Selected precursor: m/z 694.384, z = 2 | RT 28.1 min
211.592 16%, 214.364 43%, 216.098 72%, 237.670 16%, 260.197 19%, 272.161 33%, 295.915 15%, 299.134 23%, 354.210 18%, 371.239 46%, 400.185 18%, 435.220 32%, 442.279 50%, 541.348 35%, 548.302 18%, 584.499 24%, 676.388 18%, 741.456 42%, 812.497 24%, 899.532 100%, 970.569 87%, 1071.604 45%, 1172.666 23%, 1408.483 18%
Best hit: TNTTASAK[Lactyl]VAPVR [75%]; else other [25%]
Observed mass: 1386.753 Da
Matched peaks:
- b2, 216.098
- internal-AK[Lactyl], 272.161
- b3-H2O, 299.134
- y3-NH3, 354.210
- y3, 371.239
- b4-H2O, 400.185
- y4, 442.279
- y5, 541.348
- y6, 741.456
- y7, 812.497
- y8, 899.532
- y9, 970.569
- y10, 1071.604
- y11, 1172.666

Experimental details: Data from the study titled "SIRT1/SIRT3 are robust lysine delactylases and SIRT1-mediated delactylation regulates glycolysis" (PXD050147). The material is from Homo sapiens. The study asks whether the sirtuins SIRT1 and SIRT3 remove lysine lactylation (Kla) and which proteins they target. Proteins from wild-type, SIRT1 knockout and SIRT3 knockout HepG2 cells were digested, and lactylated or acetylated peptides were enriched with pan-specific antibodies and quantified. Sample details: strain: HepG2; material: cells; health: hepatoblastoma; genotype: SIRT1 knockout; extract: lysine lactylation peptide enrichment (pan anti-Kla). Proteolytic enzyme: trypsin. Fragmentation was carried out by HCD, with Q Exactive HF as the instrument.